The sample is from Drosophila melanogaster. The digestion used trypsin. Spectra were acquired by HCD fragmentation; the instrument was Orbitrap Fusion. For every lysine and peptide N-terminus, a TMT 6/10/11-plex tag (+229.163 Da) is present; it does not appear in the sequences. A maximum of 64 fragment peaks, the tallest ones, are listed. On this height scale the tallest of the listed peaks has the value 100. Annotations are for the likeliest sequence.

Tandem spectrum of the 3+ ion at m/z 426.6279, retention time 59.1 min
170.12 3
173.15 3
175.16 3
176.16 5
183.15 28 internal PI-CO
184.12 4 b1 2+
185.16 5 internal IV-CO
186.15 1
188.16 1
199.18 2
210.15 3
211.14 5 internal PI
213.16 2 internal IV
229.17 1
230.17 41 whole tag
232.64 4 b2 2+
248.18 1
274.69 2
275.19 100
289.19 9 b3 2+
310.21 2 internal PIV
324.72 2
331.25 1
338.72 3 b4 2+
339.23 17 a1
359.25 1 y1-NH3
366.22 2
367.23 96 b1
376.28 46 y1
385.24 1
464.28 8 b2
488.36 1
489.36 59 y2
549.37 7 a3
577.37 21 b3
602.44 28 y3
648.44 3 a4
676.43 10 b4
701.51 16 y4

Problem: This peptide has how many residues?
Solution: 7 residues.

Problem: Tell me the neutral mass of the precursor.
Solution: 1276.862 Da, where the mass equals 3 times (m/z − 1.00728).

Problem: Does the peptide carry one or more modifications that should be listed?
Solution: The answer is no.

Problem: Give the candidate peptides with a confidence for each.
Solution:
1. HPIVILK (0.99)

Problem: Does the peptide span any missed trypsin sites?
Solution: No.

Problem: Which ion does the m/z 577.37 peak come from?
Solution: m/z 577.37 is due to b3, that is, the first 3 residues (HPI), charge 1+.

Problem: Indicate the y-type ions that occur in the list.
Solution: y1, y2, y3 and y4.